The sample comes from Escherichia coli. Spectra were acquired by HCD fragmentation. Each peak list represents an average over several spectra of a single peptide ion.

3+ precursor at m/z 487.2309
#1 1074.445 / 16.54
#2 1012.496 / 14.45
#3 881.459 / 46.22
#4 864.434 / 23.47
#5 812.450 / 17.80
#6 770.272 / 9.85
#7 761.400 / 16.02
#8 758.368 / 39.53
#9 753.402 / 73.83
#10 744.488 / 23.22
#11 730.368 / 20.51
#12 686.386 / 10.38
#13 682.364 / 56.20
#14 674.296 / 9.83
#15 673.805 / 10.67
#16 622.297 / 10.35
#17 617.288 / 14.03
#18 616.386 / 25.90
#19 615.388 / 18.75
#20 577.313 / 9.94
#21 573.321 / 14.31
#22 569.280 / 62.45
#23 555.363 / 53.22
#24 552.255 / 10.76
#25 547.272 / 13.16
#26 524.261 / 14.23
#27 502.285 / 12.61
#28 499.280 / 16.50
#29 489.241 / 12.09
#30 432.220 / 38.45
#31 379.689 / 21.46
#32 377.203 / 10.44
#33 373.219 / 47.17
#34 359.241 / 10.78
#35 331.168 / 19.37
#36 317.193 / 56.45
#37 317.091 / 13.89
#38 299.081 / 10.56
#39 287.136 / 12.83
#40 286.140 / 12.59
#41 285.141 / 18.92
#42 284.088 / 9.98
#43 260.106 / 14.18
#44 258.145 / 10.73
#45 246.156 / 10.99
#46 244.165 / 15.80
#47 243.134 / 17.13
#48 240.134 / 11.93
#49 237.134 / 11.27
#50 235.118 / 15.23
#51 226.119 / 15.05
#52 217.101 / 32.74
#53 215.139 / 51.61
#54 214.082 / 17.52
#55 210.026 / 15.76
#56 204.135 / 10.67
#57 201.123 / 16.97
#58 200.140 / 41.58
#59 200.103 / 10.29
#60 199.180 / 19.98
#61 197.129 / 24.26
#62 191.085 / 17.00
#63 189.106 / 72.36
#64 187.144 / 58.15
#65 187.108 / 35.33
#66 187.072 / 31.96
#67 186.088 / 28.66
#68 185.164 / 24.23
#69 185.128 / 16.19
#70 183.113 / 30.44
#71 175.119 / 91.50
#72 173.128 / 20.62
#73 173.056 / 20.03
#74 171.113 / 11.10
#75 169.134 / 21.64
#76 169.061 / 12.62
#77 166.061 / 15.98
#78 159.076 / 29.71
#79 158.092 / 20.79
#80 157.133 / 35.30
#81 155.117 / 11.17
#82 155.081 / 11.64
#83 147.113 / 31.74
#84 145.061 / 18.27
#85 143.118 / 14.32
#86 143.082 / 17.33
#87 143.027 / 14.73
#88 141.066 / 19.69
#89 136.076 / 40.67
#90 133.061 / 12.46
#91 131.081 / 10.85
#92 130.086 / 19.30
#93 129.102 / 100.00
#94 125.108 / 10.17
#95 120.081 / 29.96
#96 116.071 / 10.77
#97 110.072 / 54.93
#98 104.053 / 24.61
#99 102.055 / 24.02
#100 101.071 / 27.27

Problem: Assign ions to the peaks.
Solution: 175.12 y_1+, 246.16 y_2+, 317.19 y_3+, 432.22 y_4+, 569.28 y_5+, 285.14 y_5++, 682.36 y_6+, 753.40 y_7+, 377.20 y_7++, 881.46 y_8+, 1012.50 y_9+, 622.30 y_12++, 673.81 y_13++, 217.10 b_2+, 158.09 y_1-NH3+, 552.26 y_5-NH3+, 864.43 y_8-NH3+, 189.11 a_2+, 101.07 imm Q, 104.05 imm M, 110.07 imm H, 674.30 y_13++ isotope

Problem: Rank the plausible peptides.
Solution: LCGSSMQALHDAAR (very strong)

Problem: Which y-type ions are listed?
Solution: y1, y2, y3, y4, y5, y6, y7, y8, y9, y12 and y13.

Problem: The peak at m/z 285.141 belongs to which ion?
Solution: What appears at m/z 285.141 is y_5++, namely the last 5 residues (HDAAR), charge 2+.